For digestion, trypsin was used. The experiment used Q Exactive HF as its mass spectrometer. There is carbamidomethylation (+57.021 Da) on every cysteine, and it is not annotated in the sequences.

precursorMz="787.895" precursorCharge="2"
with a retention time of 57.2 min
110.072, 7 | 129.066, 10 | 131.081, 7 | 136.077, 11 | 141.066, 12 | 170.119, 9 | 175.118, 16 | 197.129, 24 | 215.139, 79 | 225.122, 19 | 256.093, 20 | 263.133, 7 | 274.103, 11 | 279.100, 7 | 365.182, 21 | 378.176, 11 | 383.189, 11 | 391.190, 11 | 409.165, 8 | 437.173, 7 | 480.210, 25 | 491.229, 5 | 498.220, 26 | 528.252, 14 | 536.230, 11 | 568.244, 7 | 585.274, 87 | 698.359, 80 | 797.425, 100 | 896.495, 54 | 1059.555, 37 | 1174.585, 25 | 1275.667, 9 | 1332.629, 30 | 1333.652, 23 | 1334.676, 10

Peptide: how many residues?
The peptide has 14 residues.

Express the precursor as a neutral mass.
It comes to 1573.775 Da, via (m/z − 1.00728) × 2.

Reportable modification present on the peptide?
None.

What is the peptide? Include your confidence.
{"EIGTDYVVIGHSER": 0.99}

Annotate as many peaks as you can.
110.072: imm(H)
136.077: imm(Y)
175.118: y1+
215.139: a2+
225.122: b2-H2O+
256.093: internal GTD-H2O
274.103: internal GTD
383.189: b4-H2O+
391.190: y3+
498.220: b5-H2O+
528.252: y4+
568.244: y5-NH3+
585.274: y5+
698.359: y6+
797.425: y7+
896.495: y8+
1059.555: y9+
1174.585: y10+